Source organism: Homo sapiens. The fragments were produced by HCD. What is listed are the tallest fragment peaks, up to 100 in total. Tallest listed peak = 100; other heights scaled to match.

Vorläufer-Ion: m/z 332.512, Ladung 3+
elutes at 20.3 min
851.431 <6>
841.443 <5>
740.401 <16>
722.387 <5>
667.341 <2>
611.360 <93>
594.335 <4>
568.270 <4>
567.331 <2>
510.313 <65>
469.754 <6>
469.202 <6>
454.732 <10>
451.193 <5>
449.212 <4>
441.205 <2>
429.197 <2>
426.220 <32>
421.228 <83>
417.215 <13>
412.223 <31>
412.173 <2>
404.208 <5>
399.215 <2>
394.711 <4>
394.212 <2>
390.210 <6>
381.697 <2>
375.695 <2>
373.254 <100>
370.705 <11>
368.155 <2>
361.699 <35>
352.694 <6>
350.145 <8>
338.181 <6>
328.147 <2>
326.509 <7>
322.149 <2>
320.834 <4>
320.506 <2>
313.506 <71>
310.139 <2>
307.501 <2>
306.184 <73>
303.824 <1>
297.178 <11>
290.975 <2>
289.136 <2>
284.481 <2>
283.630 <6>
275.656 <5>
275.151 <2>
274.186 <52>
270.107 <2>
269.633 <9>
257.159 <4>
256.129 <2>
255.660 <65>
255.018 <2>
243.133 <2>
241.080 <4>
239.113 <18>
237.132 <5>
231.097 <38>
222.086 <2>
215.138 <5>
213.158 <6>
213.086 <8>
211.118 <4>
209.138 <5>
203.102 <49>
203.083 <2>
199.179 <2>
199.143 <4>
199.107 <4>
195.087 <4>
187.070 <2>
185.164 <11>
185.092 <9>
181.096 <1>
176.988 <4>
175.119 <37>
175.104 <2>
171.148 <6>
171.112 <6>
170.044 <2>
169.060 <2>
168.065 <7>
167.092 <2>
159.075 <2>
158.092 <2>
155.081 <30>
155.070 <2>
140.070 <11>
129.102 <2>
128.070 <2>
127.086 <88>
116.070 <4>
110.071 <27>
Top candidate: GPTETHVVR (confidence 99%)
Mods: none
Chemical formula: C42H70N14O14
Calculated mass: 994.5196 Da
Explained intensity: 82%
Backbone bonds with an ion: 8 of 8
Protein match: Tripeptidyl-peptidase 1 (TPP1, O14773)
Location: 144-152
Order not fixed by the main ion series: none
Matched peaks:
m/z 110.071: imm. H
m/z 127.086: a2
m/z 155.081: b2
m/z 158.092: y1-NH3
m/z 171.112: internal-PT-CO
m/z 171.148: internal-VV-CO
m/z 175.119: y1
m/z 181.096: internal-PT-H2O
m/z 199.107: internal-PT
m/z 199.143: internal-VV
m/z 203.102: internal-TE-CO
m/z 209.138: internal-HV-CO
m/z 211.118: internal-TH-CO
m/z 213.086: internal-TE-H2O
m/z 231.097: internal-TE
m/z 237.132: internal-HV
m/z 239.113: internal-TH
m/z 255.660: y4^2+
m/z 256.129: b3
m/z 257.159: y2-NH3
m/z 274.186: y2
m/z 297.178: y5-H2O^2+
m/z 306.184: y5^2+
m/z 310.139: internal-PTE-H2O
m/z 313.506: y8^3+
m/z 326.509: precursor-H2O^3+
m/z 328.147: internal-PTE
m/z 338.181: internal-THV
m/z 350.145: internal-ETH-H2O
m/z 361.699: y6-H2O^2+
m/z 368.155: internal-ETH
m/z 370.705: y6^2+
m/z 373.254: y3
m/z 412.223: y7-H2O^2+
m/z 421.228: y7^2+
m/z 429.197: internal-PTET
m/z 469.202: internal-TETH
m/z 469.754: y8^2+
m/z 510.313: y4
m/z 594.335: y5-NH3
m/z 611.360: y5
m/z 722.387: y6-H2O
m/z 740.401: y6
m/z 841.443: y7